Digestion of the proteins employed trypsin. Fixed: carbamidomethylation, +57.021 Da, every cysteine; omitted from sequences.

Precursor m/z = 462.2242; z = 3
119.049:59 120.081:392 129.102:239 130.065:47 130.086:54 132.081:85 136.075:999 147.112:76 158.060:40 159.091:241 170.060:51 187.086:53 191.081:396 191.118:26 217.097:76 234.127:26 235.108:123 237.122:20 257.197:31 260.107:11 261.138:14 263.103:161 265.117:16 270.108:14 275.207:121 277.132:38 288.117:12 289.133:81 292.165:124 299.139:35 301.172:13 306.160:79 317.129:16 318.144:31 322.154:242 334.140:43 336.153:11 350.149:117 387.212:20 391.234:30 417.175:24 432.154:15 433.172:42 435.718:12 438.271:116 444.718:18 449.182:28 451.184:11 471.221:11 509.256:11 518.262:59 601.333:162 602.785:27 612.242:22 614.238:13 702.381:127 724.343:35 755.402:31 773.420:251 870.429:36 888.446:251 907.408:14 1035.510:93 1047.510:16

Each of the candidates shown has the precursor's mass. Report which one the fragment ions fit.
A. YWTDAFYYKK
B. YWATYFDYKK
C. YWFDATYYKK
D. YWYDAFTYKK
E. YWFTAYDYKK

Option: C; peptide: YWFDATYYKK. Matched b and y ions: 8 for A, 6 for B, 13 for C, 6 for D and 7 for E.

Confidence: high
Fragment matches: imm Y at 136.08, imm F at 120.08, y7 at 888.45, y6 at 773.42, a2 at 322.15, imm W at 159.09, y1-H2O at 129.10, y4 at 601.33, int. FD at 263.10, y5 at 702.38, int. YK at 292.17, int. FD-CO at 235.11, y2 at 275.21, b2 at 350.15, y3 at 438.27, y8 at 1035.51, y1 at 147.11, y8++ at 518.26, y1-NH3 at 130.09, int. FDA at 334.14, y7-H2O at 870.43, y2-H2O at 257.20, y6-H2O at 755.40, int. ATY-H2O at 318.14, int. WFD at 449.18, y9-NH3++ at 602.79, b4 at 612.24, y6++ at 387.21, int. TY-CO at 237.12, int. TY at 265.12, int. DAT-H2O at 270.11, y4++ at 301.17, int. DAT at 288.12, y7-H2O++ at 435.72, int. DATY at 451.18, int. ATY at 336.15, y8-H2O++ at 509.26